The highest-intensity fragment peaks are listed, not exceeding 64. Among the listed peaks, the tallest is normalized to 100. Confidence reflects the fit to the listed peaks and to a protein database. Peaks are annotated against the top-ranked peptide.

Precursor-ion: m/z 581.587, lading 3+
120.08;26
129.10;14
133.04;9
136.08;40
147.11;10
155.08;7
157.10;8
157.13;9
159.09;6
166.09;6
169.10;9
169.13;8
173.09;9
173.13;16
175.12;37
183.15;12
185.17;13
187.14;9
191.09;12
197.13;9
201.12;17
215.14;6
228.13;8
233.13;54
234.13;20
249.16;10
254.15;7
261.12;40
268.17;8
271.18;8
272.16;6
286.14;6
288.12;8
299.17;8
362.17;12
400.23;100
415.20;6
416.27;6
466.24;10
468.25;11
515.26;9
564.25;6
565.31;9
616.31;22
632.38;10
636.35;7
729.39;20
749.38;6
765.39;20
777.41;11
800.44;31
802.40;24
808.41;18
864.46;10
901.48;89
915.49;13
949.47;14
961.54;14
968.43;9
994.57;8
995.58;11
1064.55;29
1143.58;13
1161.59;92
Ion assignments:
| m/z | ion |
|---|---|
| 175.12 | y1 |
| 466.24 | y3 |
| 808.41 | y7 |
| 968.43 | y8 |
| 288.12 | b3 |
| 133.04 | Imm-C(cam) |
| 136.08 | Imm-Y |
Sequences that fit:
#1 TEGVC[Carbamidomethyl]DIC[Carbamidomethyl]GGDLYQR (90%)
Formula: C70H111N21O27S2
Calculated mass: 1741.7400 Da
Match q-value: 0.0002
Residues the ladder does not order: T1-G3, V4-I7, G9-L12, Y13-Q14

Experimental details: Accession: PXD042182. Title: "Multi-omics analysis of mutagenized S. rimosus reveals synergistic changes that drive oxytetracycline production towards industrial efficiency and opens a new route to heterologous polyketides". The sample is from Streptomyces rimosus subsp. rimosus. Sample details: material: cells. enzyme=trypsin. Mass spectrometer used: Q Exactive HF. Multiply charged fragments may be listed at their singly charged m/z, since the data were charge-deconvoluted.